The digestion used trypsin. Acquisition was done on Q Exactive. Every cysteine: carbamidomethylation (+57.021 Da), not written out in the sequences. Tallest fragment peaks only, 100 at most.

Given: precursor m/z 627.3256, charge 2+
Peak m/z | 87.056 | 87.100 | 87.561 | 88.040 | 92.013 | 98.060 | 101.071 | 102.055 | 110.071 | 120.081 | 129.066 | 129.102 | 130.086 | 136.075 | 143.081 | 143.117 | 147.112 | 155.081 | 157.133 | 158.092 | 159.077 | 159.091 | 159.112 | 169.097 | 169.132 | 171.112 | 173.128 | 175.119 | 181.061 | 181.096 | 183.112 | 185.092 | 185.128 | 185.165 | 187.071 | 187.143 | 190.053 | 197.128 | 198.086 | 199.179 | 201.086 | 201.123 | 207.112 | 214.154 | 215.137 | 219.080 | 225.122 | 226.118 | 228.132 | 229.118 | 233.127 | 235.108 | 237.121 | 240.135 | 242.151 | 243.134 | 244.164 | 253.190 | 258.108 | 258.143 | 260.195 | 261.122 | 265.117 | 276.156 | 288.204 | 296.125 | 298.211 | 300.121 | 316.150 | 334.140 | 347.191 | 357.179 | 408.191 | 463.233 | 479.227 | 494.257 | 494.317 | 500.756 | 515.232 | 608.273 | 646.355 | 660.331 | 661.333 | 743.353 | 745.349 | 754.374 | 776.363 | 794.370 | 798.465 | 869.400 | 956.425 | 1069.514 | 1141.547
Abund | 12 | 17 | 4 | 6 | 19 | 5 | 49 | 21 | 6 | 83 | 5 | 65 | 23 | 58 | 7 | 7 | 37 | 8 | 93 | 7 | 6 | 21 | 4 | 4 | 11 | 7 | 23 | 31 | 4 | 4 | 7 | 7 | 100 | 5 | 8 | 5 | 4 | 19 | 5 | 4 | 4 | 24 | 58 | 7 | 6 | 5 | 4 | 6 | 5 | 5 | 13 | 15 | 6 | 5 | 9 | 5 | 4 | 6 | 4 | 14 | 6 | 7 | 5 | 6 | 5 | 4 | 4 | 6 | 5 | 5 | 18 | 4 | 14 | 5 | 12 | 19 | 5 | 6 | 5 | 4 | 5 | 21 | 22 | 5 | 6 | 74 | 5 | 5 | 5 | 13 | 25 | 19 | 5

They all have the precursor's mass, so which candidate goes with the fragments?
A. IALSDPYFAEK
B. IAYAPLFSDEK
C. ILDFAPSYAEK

Answer: A (IALSDPYFAEK). b and y ions matched: 10 for A, 4 for B and 3 for C.

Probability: 0.99
Peak labels: b2 185.128; a2 157.133; imm(F) 120.081; y6 754.374; y1-H2O 129.102; imm(Y) 136.075; y1 147.112; y8 956.425; int. LS 201.123; y1-NH3 130.086; int. LS-CO 173.128; imm(E) 102.055; y4 494.257; y9 1069.514; y3 347.191; int. PYF 408.191; y2-H2O 258.143; int. PY-CO 233.127; y7 869.400; int. PYFA 479.227; int. PY 261.122; int. LS-H2O 183.112; imm(D) 88.040; y2 276.156; int. LSD 316.150; int. PYFAE 608.273; b3 298.211; int. AE 201.086